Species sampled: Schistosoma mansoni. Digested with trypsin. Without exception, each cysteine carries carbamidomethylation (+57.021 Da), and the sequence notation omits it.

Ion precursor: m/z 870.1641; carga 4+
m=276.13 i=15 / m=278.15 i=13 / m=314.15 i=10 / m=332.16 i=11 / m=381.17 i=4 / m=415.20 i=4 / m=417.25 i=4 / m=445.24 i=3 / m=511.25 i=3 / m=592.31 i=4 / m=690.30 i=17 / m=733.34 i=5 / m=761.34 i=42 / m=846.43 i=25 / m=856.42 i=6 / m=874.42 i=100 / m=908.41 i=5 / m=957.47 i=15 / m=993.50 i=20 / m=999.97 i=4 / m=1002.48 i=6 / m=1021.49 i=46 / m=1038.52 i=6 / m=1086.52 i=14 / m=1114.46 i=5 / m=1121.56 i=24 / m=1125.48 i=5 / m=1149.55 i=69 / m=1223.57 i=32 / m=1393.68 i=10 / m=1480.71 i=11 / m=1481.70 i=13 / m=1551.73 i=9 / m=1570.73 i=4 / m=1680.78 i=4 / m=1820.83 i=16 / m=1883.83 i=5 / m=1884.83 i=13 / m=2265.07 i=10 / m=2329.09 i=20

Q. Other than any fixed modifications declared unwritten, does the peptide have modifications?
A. Yes, modified as follows: oxidation on M15.

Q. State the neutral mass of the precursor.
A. 3476.627 Da, which is the difference m/z − 1.00728 multiplied by 4.

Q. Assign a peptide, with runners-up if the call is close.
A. FRCPEALFQPSFLGM(+15.99)EASGIHETTYNSIMK
Probability correct: 99%

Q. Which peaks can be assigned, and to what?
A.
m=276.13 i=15 int FQ / m=278.15 i=13 y2 / m=314.15 i=10 int PSF-H2O / m=332.16 i=11 int PSF / m=381.17 i=4 b6^2 / m=415.20 i=4 ? / m=417.25 i=4 ? / m=445.24 i=3 int PSFL / m=511.25 i=3 b8^2 / m=592.31 i=4 y5 / m=690.30 i=17 b5 / m=733.34 i=5 a6 / m=761.34 i=42 b6 / m=846.43 i=25 a7 / m=856.42 i=6 y7 / m=874.42 i=100 b7 / m=908.41 i=5 ? / m=957.47 i=15 y8 / m=993.50 i=20 a8 / m=999.97 i=4 ? / m=1002.48 i=6 ? / m=1021.49 i=46 b8 / m=1038.52 i=6 ? / m=1086.52 i=14 y9 / m=1114.46 i=5 ? / m=1121.56 i=24 a9 / m=1125.48 i=5 ? / m=1149.55 i=69 b9 / m=1223.57 i=32 y10 / m=1393.68 i=10 y12 / m=1480.71 i=11 b12 / m=1481.70 i=13 b12 M+1 / m=1551.73 i=9 ? / m=1570.73 i=4 ? / m=1680.78 i=4 y15 / m=1820.83 i=16 ? / m=1883.83 i=5 ? / m=1884.83 i=13 y17 / m=2265.07 i=10 y21-CH4SO / m=2329.09 i=20 y21

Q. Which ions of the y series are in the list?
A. y2, y5, y7, y8, y9, y10, y12, y15, y17 and y21.